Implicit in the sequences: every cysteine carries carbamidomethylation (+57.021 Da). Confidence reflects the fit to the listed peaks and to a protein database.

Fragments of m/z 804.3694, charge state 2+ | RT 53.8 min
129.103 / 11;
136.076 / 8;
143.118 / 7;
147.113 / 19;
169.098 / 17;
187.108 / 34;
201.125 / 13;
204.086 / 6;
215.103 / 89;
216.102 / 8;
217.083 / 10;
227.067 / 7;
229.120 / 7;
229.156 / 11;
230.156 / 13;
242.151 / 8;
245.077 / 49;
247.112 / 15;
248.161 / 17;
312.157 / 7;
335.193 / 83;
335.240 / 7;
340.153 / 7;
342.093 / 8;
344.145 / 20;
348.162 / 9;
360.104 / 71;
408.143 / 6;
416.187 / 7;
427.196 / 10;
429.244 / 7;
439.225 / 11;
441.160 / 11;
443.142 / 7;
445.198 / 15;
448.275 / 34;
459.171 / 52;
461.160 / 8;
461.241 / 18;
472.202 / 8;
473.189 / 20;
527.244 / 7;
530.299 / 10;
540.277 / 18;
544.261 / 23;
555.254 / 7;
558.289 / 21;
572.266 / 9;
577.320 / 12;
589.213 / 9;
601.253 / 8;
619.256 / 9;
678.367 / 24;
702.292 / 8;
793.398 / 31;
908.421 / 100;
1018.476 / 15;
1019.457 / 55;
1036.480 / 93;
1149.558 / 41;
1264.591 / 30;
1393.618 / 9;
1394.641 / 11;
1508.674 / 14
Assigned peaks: 147.113: y1, 248.161: y2, 335.193: y3, 448.275: y4, 577.320: y5, 678.367: y6, 793.398: y7, 908.421: y8, 1036.480: y9, 1149.558: y10, 1264.591: y11, 1393.618: y12, 1508.674: y13, 215.103: b2, 344.145: b3, 459.171: b4, 129.103: y1-18, 1018.476: y9-18, 1019.457: y9-17, 441.160: b4-18, 187.108: a2, 201.125: int(IS), 217.083: int(DT), 227.067: int(DE-18), 229.120: int(DL), 242.151: int(LQ), 245.077: int(DE), 342.093: int(DED-18), 360.104: int(DED), 472.202: int(DLQD), 473.189: int(DEDL)
Suggested sequence: VDEDLQDDTEISTK (confidence 0.99)
PTMs: none
Matched intensity: 74%
From protein: Iodotyrosine deiodinase (iyd, E7FDV5)
Protein positions: 46-59
Species: Danio rerio
Cleavage: one end was not made by the enzyme
Stretches of unproven order: none

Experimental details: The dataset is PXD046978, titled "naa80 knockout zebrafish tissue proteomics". Sample organism: Danio rerio. Sample details: material: gut; genotype: wild type. Protease for the digest: trypsin. Mass spectrometer Orbitrap Exploris 480, fragmentation HCD.